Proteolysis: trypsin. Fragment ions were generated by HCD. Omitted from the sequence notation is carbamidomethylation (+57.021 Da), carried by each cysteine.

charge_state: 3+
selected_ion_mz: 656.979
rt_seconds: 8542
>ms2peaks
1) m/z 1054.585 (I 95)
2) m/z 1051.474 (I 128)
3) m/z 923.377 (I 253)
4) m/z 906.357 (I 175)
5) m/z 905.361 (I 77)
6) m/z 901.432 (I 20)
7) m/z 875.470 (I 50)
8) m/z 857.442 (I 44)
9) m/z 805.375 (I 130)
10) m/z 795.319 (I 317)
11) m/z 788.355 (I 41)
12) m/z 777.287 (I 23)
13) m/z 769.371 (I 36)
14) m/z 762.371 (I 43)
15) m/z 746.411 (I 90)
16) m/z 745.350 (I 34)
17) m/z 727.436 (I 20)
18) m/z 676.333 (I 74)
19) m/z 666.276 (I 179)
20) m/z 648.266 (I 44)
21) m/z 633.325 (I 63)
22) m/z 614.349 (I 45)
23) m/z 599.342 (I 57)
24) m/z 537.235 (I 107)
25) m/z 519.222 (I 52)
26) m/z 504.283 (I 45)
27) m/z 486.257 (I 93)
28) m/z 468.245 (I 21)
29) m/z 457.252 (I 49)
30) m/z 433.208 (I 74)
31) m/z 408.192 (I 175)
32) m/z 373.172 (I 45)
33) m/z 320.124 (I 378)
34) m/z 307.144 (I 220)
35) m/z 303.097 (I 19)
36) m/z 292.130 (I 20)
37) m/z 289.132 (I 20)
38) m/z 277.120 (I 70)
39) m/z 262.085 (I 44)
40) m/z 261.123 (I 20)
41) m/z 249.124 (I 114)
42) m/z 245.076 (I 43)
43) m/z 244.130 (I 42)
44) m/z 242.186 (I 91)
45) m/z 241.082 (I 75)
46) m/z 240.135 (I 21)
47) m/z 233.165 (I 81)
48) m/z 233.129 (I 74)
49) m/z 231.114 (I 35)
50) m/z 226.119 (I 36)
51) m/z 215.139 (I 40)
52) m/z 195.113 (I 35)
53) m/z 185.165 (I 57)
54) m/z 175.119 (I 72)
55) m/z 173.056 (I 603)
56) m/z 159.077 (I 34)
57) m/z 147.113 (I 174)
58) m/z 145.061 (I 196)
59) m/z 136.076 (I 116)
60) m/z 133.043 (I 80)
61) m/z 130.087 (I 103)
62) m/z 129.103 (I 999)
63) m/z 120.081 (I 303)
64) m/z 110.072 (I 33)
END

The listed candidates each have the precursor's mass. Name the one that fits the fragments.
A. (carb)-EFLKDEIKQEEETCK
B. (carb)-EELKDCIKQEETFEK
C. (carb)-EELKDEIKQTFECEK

A: (carb)-EFLKDEIKQEEETCK.

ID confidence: near certain, 99%
Marked peaks:
120.08  imm. F
129.10  y1-H2O
130.09  y1-NH3
133.04  imm. C(cam)
145.06  a1
147.11  y1
173.06  b1
242.19  int LK
244.13  int KD
245.08  int DE
262.09  int TC
289.13  y2-H2O
292.13  a2
307.14  y2
320.12  b2
373.17  int KDE
408.19  y3
433.21  b3
486.26  int LKDE
504.28  int FLKD
519.22  y4-H2O
537.24  y4
648.27  y5-H2O
666.28  y5
676.33  b5
788.36  b6-NH3
795.32  y6
805.38  b6
901.43  b7-NH3
905.36  y7-H2O
906.36  y7-NH3
923.38  y7
1051.47  y8